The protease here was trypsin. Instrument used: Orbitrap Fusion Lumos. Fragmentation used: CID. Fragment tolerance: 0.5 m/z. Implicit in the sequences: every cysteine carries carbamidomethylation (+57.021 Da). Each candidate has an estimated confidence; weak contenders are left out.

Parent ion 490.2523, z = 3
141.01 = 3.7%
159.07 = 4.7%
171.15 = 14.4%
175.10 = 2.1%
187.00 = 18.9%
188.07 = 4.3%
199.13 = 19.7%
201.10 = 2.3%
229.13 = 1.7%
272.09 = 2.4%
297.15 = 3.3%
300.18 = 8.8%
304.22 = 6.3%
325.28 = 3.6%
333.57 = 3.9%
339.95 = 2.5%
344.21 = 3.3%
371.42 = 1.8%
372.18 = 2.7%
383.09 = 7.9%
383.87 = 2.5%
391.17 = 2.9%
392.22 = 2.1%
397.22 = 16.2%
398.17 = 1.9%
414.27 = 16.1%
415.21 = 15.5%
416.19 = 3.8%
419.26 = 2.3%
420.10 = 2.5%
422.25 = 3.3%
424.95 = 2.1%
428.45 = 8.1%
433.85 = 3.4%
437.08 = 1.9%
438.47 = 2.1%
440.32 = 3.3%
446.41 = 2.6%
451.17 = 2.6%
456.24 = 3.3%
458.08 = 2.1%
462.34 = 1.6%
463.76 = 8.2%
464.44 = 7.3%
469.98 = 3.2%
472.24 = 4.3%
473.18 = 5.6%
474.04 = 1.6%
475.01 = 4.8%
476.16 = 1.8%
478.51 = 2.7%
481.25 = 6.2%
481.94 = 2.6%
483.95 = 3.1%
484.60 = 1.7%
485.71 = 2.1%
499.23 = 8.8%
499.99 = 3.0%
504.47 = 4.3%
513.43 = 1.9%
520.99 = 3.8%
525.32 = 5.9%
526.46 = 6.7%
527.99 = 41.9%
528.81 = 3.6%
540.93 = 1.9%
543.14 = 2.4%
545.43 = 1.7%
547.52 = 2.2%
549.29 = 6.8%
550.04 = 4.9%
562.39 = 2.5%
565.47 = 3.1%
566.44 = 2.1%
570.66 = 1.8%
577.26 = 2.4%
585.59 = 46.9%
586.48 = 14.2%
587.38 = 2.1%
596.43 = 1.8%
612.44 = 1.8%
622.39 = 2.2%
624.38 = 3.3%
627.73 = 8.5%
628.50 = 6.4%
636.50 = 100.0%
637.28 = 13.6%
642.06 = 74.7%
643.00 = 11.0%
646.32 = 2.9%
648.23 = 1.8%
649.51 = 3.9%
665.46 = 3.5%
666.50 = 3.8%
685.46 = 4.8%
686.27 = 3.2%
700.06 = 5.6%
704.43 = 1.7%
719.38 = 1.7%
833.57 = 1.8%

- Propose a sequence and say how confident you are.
  ADLDGAVSIHSVER, 99%

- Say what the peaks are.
  175.10 y1
187.00 b2
300.18 b3
304.22 y2
397.22 b4-H2O
398.17 b4-H2O iso1
414.27 y7^2+
428.45 y12^3+
463.76 y8^2+
499.23 y9^2+
527.99 y10^2+
585.59 y11^2+
642.06 y12^2+

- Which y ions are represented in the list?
  y1, y2, y7, y8, y9, y10, y11 and y12.

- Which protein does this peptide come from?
  dihydrouracil dehydrogenase (NAD(+)) (H641_03827, U1GK06), residues 106 to 119 (other genes whose proteins hold it: 1).

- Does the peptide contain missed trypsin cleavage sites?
  None.

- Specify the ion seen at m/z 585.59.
  mz=585.59; ion=y11^2+; description=the last 11 residues (DGAVSIHSVER), charge 2+